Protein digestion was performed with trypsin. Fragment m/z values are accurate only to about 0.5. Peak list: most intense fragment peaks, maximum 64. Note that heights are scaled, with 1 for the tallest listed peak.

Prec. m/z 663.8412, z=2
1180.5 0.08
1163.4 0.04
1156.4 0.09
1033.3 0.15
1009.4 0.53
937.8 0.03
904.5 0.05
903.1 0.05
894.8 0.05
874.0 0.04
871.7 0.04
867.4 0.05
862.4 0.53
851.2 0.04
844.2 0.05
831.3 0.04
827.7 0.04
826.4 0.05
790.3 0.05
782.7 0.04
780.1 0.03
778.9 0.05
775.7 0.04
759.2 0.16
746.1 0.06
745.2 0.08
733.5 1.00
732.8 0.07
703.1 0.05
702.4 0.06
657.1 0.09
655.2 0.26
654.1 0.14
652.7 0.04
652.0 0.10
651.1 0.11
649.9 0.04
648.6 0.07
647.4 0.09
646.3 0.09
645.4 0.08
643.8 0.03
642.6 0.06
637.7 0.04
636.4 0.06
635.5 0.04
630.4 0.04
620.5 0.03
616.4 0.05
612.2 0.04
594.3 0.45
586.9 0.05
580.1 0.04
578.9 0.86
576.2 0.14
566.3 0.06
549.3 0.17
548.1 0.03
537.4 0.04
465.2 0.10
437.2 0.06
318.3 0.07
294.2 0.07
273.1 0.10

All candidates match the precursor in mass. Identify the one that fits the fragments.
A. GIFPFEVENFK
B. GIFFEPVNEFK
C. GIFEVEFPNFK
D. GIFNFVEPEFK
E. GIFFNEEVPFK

Choice B, GIFFEPVNEFK. Matching the b and y ions to the spectrum gives 11 for A, 16 for B, 9 for C, 9 for D and 10 for E.

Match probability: 99%
Marked peaks:
m/z 294.2: y2
m/z 318.3: b3
m/z 437.2: a4
m/z 465.2: b4
m/z 537.4: y4
m/z 566.3: a5
m/z 576.2: b5-H2O
m/z 578.9: y9++
m/z 594.3: b5
m/z 636.4: y5
m/z 655.2: p-H2O++
m/z 733.5: y6
m/z 790.3: b7
m/z 862.4: y7
m/z 904.5: b8
m/z 1009.4: y8
m/z 1033.3: b9
m/z 1156.4: y9
m/z 1180.5: b10